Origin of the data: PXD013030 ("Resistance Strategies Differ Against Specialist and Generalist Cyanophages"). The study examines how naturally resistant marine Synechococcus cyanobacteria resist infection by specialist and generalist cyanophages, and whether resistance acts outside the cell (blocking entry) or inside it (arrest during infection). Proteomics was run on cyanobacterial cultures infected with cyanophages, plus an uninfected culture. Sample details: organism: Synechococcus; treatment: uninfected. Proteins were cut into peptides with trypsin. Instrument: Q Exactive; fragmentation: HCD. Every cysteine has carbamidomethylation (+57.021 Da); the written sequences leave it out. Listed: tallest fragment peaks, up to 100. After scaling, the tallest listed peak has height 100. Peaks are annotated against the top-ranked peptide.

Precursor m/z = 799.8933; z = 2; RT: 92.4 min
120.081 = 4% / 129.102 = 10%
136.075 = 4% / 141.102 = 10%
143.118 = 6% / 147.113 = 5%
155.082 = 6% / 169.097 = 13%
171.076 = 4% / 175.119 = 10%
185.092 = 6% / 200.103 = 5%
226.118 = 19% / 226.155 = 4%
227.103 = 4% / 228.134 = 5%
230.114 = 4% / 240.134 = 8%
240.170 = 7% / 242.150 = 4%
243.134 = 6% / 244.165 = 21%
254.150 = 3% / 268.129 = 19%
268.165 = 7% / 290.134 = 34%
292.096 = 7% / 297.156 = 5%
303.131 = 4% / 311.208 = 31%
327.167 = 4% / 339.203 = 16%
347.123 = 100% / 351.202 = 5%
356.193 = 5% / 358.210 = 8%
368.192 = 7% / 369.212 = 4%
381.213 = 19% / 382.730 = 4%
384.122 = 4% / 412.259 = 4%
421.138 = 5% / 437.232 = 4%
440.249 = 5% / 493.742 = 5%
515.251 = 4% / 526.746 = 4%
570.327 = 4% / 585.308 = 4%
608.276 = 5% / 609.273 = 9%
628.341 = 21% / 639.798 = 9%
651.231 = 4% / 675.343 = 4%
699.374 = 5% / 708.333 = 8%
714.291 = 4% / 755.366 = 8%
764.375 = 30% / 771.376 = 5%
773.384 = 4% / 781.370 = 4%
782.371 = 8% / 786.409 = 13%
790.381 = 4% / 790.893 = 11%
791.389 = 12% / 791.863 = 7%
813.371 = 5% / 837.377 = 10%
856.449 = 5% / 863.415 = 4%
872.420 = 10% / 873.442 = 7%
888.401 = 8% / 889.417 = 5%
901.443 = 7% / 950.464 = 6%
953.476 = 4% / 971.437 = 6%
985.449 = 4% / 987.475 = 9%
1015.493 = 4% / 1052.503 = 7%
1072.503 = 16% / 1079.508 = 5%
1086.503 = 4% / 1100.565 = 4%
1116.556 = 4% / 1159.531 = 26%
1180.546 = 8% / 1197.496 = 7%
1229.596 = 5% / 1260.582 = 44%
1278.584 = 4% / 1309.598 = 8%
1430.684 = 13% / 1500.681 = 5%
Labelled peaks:
m/z 141.102: a2
m/z 169.097: b2
m/z 226.118: b3
m/z 268.165: int(PGI)
m/z 311.208: a4
m/z 339.203: b4
m/z 369.212: int(PGIT)
m/z 440.249: b5
m/z 628.341: y6
m/z 699.374: y7
m/z 755.366: b16^2+
m/z 764.375: y16^2+
m/z 786.409: y8
m/z 790.893: parent-18^2+
m/z 791.389: parent-18^2+ iso1
m/z 813.371: b9
m/z 901.443: y9
m/z 971.437: b11
m/z 1015.493: y10
m/z 1072.503: y11
m/z 1159.531: y12
m/z 1260.582: y13
m/z 1430.684: y15
Candidates, best first:
1. APGITSGNDSAPLRGDA: very high
Monoisotopic mass: 1597.7696 Da | Share of listed intensity explained: 35% | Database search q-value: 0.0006 | Precursor neutral mass: 1597.772 Da | Residues the ladder does not order: P12-D16